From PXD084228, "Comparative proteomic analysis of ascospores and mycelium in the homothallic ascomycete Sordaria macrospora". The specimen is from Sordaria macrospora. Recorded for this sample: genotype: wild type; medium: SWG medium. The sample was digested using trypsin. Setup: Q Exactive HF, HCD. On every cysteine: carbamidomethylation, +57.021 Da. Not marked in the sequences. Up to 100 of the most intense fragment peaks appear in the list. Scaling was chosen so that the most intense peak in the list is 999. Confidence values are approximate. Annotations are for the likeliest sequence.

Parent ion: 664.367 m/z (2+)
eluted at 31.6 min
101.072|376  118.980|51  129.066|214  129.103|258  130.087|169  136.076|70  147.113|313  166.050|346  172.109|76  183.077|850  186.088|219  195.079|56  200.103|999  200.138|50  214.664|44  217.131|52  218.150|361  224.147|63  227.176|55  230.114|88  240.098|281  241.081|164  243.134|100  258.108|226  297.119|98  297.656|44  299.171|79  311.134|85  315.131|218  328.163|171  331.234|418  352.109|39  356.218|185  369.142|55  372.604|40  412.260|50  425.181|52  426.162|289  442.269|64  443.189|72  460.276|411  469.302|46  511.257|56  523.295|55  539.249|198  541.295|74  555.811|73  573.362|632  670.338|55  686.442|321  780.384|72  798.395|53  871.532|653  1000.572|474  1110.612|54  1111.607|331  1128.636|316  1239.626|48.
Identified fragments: 147.113 y1, 218.150 y2, 331.234 y3, 460.276 y4, 573.362 y5, 686.442 y6, 871.532 y8, 1000.572 y9, 1128.636 y10, 200.103 b2, 328.163 b3, 129.103 y1-H2O, 130.087 y1-NH3, 200.138 y2-H2O, 442.269 y4-H2O, 1110.612 y10-H2O, 1111.607 y10-NH3, 555.811 y10-H2O++, 183.077 b2-NH3, 311.134 b3-NH3, 172.109 a2, 186.088 int. GQ, 227.176 int. IL, 230.114 int. QE-CO, 240.098 int. QE-H2O, 243.134 int. LE, 258.108 int. QE, 297.119 int. QEG-H2O, 299.171 int. GQI, 315.131 int. QEG, 356.218 int. ILE, 443.189 int. QQEG, 469.302 int. ILEL, 101.072 immonium Q
Best hit: AQQEGQILELAK
ID confidence: almost certain, 99%
Mods: none
Elemental formula: C57H98N16O20
Monoisotopic mass: 1326.7143 Da
Explained intensity: 80%
Precursor neutral mass: 1326.719 Da